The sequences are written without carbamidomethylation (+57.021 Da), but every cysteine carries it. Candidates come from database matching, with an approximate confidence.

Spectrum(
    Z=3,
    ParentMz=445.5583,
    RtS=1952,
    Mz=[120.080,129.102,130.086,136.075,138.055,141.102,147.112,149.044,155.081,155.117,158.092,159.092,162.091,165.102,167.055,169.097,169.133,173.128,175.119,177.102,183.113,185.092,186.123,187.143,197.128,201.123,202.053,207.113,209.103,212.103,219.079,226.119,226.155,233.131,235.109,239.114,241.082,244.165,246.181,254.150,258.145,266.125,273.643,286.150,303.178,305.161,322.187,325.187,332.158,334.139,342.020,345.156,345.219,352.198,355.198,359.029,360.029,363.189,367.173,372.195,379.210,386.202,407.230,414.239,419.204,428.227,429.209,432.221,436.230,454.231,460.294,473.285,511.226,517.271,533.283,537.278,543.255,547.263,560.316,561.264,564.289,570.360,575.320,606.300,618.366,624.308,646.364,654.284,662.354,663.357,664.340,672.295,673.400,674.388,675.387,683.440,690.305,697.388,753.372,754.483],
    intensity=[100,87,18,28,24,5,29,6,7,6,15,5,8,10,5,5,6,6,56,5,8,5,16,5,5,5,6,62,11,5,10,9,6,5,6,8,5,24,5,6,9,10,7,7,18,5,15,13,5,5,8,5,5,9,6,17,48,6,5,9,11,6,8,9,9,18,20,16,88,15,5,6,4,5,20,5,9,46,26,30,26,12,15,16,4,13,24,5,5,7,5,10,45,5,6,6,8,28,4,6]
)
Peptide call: LTHQGSFQGGFR (very high)
Chemical formula: C59H87N19O17
Monoisotopic mass: 1333.6527 Da
Share of listed intensity explained: 30%
Backbone bonds with an ion: 8 of 11
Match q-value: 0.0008
Protein match: Complement C4-B-like (LOC113927201, A0A6J2DQU4)
Residues: 1287-1298
Termini: one end was not made by the enzyme
Residues whose order the peaks leave open: L1-H3, Q4-G5
Matched peaks: 120.080: F immonium | 158.092: y1-NH3 | 175.119: y1 | 187.143: a2 | 197.128: b2-H2O | 305.161: y2-NH3 | 322.187: y2 | 352.198: b3 | 367.173: internal-THQ | 379.210: y3 | 419.204: y4-NH3 | 436.230: y4 | 537.278: b5 | 547.263: y5-NH3 | 564.289: y5 | 606.300: b6-H2O | 624.308: b6 | 753.372: b7-H2O

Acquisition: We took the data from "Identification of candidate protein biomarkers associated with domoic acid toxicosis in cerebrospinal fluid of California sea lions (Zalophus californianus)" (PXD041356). Biological source: Zalophus californianus. Sample conditions: material: cerebrospinal fluid; setting: stranded animals in rehabilitation, collected post-mortem. Digestion protease: trypsin. Tandem mass spectra were obtained on Orbitrap Fusion Lumos.